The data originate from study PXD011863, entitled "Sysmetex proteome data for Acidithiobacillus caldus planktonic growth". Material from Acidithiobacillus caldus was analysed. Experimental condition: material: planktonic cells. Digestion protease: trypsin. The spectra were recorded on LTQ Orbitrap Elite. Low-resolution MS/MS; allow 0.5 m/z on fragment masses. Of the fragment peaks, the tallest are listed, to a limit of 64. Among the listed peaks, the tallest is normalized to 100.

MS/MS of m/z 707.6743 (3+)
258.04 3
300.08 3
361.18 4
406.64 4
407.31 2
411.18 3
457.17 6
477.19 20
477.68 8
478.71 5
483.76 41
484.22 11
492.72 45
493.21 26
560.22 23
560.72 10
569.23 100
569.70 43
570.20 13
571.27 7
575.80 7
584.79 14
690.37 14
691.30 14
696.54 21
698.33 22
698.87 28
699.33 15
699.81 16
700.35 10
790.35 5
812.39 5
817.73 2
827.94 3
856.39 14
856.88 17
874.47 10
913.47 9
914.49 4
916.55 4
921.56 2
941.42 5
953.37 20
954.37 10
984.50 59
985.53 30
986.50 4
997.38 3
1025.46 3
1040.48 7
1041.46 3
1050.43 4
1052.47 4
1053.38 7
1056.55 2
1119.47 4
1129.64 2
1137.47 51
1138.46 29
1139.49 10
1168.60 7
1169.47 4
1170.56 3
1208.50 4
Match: KGHYLNVTAPSPEEMYER 0.99
Mods: none | Elemental formula: C93H141N25O30S | Calculated mass: 2119.9997 Da | Precursor mass error: +0.7 ppm | Cleavages seen: 8 of 17 | From protein: Ribulose bisphosphate carboxylase large chain (cbbL, A0A1E7YS71) | Residues: 228-245 | Precursor neutral mass: 2120.001 Da | Order taken from the database: K1-V7, E14-M15, Y16-R18
Interpreted peaks:
477.19	y7++
483.76	b9-H2O++
492.72	b9++
560.22	y9-H2O++
569.23	y9++
584.79	b11++
698.33	b13++
812.39	b7+
827.94	b15++
856.39	y6+
913.47	b8+
914.49	b8+ isotope
953.37	y7+
954.37	y7+ isotope
984.50	b9+
985.53	b9+ isotope
1040.48	y8+
1041.46	y8+ isotope
1119.47	y9-H2O+
1137.47	y9+
1138.46	y9+ isotope
1168.60	b11+
1169.47	b11+ isotope
1208.50	y10+